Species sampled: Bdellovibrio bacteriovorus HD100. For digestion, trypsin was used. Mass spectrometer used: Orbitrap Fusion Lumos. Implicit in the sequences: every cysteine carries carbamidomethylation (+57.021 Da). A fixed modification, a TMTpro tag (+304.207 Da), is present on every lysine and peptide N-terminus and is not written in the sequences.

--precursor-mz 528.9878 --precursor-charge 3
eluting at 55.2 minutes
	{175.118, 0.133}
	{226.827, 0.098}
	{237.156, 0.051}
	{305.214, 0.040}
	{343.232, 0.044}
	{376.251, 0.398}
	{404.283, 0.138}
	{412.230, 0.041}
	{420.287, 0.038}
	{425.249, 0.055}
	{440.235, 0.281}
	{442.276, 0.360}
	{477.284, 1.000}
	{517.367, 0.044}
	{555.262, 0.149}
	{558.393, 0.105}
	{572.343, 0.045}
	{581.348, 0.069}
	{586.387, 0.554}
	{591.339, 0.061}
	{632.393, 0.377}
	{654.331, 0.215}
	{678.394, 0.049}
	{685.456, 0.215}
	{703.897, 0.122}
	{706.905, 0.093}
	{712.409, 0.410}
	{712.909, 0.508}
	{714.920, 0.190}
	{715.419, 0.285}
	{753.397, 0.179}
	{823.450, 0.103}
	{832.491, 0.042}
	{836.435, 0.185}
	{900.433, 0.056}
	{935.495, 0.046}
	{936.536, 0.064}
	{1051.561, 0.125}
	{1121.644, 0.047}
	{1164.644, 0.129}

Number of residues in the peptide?
A total of 11 residues.

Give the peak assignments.
  175.118 y1
  305.214 whole tag
  404.283 b1
  412.230 y7-NH3²⁺
  425.249 y4-NH3
  442.276 y4
  477.284 y8²⁺
  517.367 b2
  572.343 b7²⁺
  581.348 y5-NH3
  591.339 y10²⁺
  632.393 b3
  823.450 y7-NH3
  936.536 y8-NH3
  1051.561 y9-NH3
  1164.644 y10-NH3

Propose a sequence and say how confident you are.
{"VIDINQRPIGR": 0.99}
Probable co-eluting peptide: APLVM(+15.99)VVDHQR/3 at m/z 528.97, with y3 440.235, y4 555.262, b3 586.387, y5 654.331, b4 685.456, y6 753.397, b5 832.491, y7 900.433